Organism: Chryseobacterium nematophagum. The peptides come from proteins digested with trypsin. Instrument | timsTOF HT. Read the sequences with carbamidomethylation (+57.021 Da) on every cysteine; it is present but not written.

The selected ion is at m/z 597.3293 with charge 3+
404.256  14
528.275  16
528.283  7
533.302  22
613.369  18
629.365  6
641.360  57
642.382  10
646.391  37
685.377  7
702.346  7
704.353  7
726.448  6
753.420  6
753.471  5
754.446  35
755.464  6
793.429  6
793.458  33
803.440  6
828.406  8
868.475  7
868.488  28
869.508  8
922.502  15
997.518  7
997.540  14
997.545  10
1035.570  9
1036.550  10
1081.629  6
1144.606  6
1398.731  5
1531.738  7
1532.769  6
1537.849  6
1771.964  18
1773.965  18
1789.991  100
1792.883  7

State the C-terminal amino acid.
The residue is lysine (K).

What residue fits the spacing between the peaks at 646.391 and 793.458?
The gap equals 147.067 and corresponds to phenylalanine (F), which has a residue mass of 147.068.

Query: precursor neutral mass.
From (m/z − 1.00728) × 3 we get 1788.966 Da.

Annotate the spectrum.
404.256 y3, 533.302 y4, 646.391 y5, 793.458 y6, 922.502 y7, 1036.550 y8, 528.275 b4, 641.360 b5, 754.446 b6, 868.488 b7, 997.540 b8, 1144.606 b9, 629.365 y5-NH3, 613.369 a5, 726.448 a6, 1789.991 prec

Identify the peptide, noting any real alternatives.
#1 RIEELLNEFLETRK: 99%

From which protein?
Ribosome maturation factor RimP (rimP, A0A3M7LED1), residues 6 to 19.

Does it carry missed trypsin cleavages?
Yes: after R1 and R13 (2 in all).